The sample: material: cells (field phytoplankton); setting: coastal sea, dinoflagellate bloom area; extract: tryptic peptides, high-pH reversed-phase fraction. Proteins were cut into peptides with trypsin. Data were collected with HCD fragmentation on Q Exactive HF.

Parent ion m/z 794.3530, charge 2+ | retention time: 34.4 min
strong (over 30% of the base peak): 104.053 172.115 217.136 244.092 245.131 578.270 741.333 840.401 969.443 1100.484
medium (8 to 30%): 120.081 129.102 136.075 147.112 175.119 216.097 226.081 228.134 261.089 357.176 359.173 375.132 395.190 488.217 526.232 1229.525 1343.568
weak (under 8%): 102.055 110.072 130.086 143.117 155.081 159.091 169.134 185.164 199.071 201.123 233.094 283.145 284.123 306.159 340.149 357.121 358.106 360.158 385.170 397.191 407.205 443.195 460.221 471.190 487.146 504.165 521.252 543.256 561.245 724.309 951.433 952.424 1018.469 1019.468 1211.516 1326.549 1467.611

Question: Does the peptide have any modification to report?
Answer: The answer is no.

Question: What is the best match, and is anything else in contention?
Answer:
* MLNEMEVYGNTMR, probability 99%

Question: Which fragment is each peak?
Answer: 102.055 is immonium E, 104.053 is immonium M, 136.075 is immonium Y, 175.119 is y1, 216.097 is int. NT, 217.136 is a2, 226.081 is int. NE-H2O, 228.134 is int. LN, 233.094 is int. TM, 244.092 is int. NE, 245.131 is b2, 261.089 is int. EM, 306.159 is y2, 357.121 is int. NEM-H2O, 357.176 is int. LNE, 359.173 is b3, 360.158 is int. MEV, 375.132 is int. NEM, 407.205 is y3, 460.221 is a4, 471.190 is b4-NH3, 488.217 is b4, 521.252 is y4, 561.245 is y5-NH3, 578.270 is y5, 724.309 is y6-NH3, 741.333 is y6, 840.401 is y7, 951.433 is y8-H2O, 952.424 is y8-NH3, 969.443 is y8, 1100.484 is y9, 1211.516 is y10-H2O, 1229.525 is y10, 1326.549 is y11-NH3, 1343.568 is y11

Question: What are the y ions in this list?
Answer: y1, y2, y3, y4, y5, y6, y7, y8, y9, y10 and y11.

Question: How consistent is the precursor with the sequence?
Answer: Theory gives m/z 794.3518; the error is then +1.5 ppm.